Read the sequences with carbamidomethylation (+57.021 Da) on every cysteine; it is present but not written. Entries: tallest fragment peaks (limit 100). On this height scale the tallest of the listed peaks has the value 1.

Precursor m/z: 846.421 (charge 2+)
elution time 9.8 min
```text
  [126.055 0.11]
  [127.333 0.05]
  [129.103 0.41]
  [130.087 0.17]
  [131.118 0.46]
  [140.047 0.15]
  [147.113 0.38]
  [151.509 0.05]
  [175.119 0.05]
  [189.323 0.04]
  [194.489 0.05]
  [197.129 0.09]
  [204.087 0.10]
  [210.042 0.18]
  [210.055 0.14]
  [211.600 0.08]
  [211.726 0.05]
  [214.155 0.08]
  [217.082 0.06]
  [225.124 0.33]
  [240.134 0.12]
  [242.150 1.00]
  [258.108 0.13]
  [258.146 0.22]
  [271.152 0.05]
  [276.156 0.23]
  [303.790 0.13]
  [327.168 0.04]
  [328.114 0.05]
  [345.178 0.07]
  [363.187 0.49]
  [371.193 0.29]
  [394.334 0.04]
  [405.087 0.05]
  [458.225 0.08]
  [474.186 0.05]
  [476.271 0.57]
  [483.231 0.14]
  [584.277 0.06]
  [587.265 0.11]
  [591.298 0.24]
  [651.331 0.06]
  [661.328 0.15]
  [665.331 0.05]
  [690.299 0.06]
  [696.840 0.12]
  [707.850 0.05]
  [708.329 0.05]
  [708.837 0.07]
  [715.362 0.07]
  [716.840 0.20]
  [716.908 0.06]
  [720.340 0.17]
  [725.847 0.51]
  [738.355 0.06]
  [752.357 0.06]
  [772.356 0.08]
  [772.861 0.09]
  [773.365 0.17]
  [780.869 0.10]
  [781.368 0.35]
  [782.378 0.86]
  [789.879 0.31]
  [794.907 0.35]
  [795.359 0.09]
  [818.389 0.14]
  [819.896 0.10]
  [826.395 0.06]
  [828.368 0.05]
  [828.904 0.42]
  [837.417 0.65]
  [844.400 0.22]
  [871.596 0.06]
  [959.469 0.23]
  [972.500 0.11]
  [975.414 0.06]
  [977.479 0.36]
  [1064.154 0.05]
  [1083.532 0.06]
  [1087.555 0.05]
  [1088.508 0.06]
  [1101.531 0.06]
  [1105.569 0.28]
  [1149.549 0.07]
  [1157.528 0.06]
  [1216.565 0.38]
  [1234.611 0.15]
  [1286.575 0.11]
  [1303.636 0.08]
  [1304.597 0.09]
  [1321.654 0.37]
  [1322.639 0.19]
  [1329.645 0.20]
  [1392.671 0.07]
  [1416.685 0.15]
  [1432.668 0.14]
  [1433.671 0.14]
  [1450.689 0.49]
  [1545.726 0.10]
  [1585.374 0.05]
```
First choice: LQESEKEKEDLSEK
Chance of being right: 0.99
Mods: none
Calculated monoisotopic mass: 1690.8261 Da
Cleavages seen: 13 of 13
Protein: Radixin-like (LOC116303168, A0A6P8IQI0)
Residues: 393-406
Precursor neutral mass: 1690.827 Da
Order taken from the database: none
Explained peaks:
129.103 → y1-H2O
130.087 → y1-NH3
147.113 → y1
214.155 → a2
217.082 → int ES
225.124 → b2-NH3
242.150 → b2
258.108 → int QE
258.146 → y2-H2O
276.156 → y2
345.178 → y3-H2O
363.187 → y3
371.193 → b3
458.225 → b4
474.186 → int QESE
476.271 → y4
587.265 → b5
591.298 → y5
661.328 → y11++
665.331 → b11++
708.837 → b12++
715.362 → b6
716.840 → y12-H2O++
720.340 → y6
725.847 → y12++
773.365 → b13++
780.869 → y13-H2O++
781.368 → y13-NH3++
789.879 → y13++
826.395 → b7-H2O
837.417 → precursor-H2O++
844.400 → b7
959.469 → y8-H2O
972.500 → b8
977.479 → y8
1083.532 → b9-H2O
1087.555 → y9-H2O
1101.531 → b9
1105.569 → y9
1216.565 → b10
1234.611 → y10
1303.636 → y11-H2O
1321.654 → y11
1329.645 → b11
1416.685 → b12
1432.668 → y12-H2O
1433.671 → y12-NH3
1450.689 → y12
1545.726 → b13

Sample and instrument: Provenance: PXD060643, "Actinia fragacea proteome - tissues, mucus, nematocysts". The sample originates from Actinia fragacea. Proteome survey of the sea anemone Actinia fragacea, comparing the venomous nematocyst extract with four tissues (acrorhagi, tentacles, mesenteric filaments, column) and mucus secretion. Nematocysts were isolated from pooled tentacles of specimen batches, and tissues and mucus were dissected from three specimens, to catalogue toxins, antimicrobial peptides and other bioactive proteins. The protease here was trypsin. Fragmentation: HCD; instrument: Q Exactive HF.